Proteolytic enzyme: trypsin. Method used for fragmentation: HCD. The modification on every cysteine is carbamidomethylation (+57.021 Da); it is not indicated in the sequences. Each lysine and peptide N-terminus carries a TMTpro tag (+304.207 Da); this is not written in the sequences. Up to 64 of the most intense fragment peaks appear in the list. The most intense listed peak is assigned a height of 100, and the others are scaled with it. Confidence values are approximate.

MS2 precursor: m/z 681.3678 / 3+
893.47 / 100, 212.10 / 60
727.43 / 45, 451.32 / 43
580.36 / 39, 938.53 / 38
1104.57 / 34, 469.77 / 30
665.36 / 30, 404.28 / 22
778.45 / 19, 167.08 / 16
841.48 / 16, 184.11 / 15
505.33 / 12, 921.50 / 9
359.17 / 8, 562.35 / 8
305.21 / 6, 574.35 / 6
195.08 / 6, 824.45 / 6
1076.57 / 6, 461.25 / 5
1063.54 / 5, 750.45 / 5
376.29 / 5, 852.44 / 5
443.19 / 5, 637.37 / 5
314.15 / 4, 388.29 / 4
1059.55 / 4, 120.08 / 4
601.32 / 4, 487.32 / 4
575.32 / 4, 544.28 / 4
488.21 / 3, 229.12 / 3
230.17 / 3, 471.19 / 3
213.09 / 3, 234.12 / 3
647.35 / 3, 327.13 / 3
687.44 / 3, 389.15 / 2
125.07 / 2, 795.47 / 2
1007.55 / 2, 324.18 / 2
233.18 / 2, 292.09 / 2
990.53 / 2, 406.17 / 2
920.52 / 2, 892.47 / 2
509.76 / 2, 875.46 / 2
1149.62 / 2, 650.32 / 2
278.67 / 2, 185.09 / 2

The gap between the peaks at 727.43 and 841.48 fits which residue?
That is a gap of 114.05, so it matches asparagine (N) (residue mass 114.04).

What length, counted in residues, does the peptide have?
It has 12 residues.

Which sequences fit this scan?
VTCIDPNPNFEK, 0.99

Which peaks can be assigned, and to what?
451.32 [y1]; 580.36 [y2]; 727.43 [y3]; 841.48 [y4]; 938.53 [y5]; 469.77 [y5++]; 1149.62 [y7]; 575.32 [y7++]; 404.28 [b1]; 505.33 [b2]; 665.36 [b3]; 778.45 [b4]; 893.47 [b5]; 990.53 [b6]; 1104.57 [b7]; 562.35 [y2-H2O]; 824.45 [y4-NH3]; 920.52 [y5-H2O]; 921.50 [y5-NH3]; 461.25 [y5-NH3++]; 487.32 [b2-H2O]; 647.35 [b3-H2O]; 875.46 [b5-H2O]; 376.29 [a1]; 637.37 [a3]; 750.45 [a4]; 1076.57 [a7]; 184.11 [int(PN-CO)]; 185.09 [int(DP-CO)]; 212.10 [int(PN)]; 213.09 [int(DP)]; 229.12 [int(ID)]; 327.13 [int(DPN)]; 359.17 [int(PNF)]; 389.15 [int(CID)]; 488.21 [int(PNFE)]; 120.08 [F immonium]; 305.21 [intact tag]

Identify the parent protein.
Methyltransferase hypoxia inducible domain containing 1 (Methig1, Q76I26), residues 94 to 105; the same sequence is also encoded elsewhere (other genes: 3).

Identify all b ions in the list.
b1, b2, b3, b4, b5, b6 and b7.